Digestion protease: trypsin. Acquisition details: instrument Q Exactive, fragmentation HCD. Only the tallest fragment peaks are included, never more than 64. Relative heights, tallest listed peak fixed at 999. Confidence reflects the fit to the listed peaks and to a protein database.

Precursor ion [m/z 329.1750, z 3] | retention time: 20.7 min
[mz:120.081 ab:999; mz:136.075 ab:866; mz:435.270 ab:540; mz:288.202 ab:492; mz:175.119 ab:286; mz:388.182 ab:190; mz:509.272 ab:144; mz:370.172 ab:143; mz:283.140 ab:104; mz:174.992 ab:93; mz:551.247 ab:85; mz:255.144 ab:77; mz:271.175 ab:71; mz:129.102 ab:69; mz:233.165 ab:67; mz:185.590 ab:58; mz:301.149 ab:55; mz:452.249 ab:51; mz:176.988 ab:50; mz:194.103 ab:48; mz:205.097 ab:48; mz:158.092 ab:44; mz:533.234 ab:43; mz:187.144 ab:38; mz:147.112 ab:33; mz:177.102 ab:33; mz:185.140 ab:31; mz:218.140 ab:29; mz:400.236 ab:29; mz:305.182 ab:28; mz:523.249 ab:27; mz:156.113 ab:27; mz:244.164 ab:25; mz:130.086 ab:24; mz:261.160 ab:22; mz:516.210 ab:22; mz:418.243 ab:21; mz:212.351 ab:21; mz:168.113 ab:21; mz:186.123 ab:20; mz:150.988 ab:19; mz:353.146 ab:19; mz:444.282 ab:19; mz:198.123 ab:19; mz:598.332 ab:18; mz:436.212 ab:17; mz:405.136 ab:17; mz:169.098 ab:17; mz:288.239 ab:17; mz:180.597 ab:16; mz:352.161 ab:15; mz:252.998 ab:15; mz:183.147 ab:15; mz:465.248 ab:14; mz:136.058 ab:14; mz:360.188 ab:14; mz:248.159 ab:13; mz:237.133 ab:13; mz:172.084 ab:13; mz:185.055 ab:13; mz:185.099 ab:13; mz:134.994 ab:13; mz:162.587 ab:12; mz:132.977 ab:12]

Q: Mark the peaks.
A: 120.081 imm. F, 136.075 imm. Y, 158.092 y1-NH3+, 168.113 b2-H2O+, 169.098 b2-NH3+, 175.119 y1+, 185.590 b4-H2O++, 186.123 b2+, 218.140 y3++, 233.165 FL-CO internal, 261.160 FL internal, 271.175 y2-NH3+, 283.140 b3-H2O+, 288.202 y2+, 301.149 b3+, 360.188 a4+, 370.172 b4-H2O+, 388.182 b4+, 418.243 y3-NH3+, 435.270 y3+, 523.249 a5+, 533.234 b5-H2O+, 551.247 b5+, 598.332 y4+

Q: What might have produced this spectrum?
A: KGN[+0.9840]SYFLR
Confidence: firm, 99%

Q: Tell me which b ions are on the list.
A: b2, b3, b4 and b5.

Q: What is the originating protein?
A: ATP synthase gamma chain 1, chloroplastic (ATPC1, Q01908), residues 172 to 179; number of other genes with the same peptide: 1.

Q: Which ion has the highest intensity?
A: Peak at m/z 120.081, assigned imm. F: the immonium ion of phenylalanine.

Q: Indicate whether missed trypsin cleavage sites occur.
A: Yes: after K1 (1 in all).